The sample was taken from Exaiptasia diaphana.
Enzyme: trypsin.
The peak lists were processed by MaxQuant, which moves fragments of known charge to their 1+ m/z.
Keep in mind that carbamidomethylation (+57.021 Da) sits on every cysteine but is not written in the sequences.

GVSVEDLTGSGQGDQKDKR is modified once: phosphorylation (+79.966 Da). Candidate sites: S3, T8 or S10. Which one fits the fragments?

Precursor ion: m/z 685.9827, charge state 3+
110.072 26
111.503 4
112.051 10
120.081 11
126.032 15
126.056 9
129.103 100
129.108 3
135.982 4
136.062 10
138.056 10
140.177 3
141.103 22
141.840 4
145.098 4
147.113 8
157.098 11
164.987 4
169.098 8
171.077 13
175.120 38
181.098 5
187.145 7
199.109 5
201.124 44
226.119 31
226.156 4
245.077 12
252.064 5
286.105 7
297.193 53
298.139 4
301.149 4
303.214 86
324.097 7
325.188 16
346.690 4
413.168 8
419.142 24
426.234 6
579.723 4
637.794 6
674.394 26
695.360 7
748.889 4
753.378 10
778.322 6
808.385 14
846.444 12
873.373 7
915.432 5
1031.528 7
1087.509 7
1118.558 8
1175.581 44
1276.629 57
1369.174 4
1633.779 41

With the modification on S3 there is a fit to b3 at 324.097, y12 at 1276.629 and y15 at 1633.779; with it on T8 there is not. The ion evidence from y11 at 1175.581, y12 at 1276.629 and y15 at 1633.779 matches a modified S3 and not a modification on S10. Site = S3; peptide = GVS(ph)VEDLTGSGQGDQKDKR.

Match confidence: 99%
Fragment ions:
a2: 129.103
b2: 157.098
y1: 175.120
b3-H3PO4: 226.119
internal ED: 245.077
y2: 303.214
b3: 324.097
b4-H3PO4: 325.188
y5: 674.394
y13^2: 695.360
y15-H2O^2: 808.385
y7: 846.444
y9: 1031.528
y10: 1118.558
y11: 1175.581
y12: 1276.629
y15: 1633.779